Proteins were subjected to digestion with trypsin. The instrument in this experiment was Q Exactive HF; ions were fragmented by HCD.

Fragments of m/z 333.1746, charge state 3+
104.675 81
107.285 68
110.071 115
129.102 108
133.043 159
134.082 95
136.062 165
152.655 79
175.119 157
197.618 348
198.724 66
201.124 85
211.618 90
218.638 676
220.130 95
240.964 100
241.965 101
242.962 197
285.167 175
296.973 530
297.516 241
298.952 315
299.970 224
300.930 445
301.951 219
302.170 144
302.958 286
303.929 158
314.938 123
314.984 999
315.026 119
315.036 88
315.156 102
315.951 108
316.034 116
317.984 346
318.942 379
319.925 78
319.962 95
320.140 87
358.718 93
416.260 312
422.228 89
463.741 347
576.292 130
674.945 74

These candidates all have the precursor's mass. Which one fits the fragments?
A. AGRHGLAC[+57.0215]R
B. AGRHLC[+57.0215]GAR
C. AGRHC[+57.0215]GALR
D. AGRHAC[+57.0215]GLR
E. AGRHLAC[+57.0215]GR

C, which is AGRHC[+57.0215]GALR. Looking at matched b and y ions, we get 6 for A, 6 for B, 8 for C, 6 for D and 6 for E.

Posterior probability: 99%
Peak identities:
110.071: imm H
133.043: imm C(cam)
134.082: b3-H2O++
175.119: y1
211.618: b4++
285.167: b3
320.140: b6++
416.260: y4
422.228: b4
463.741: y8++
576.292: y5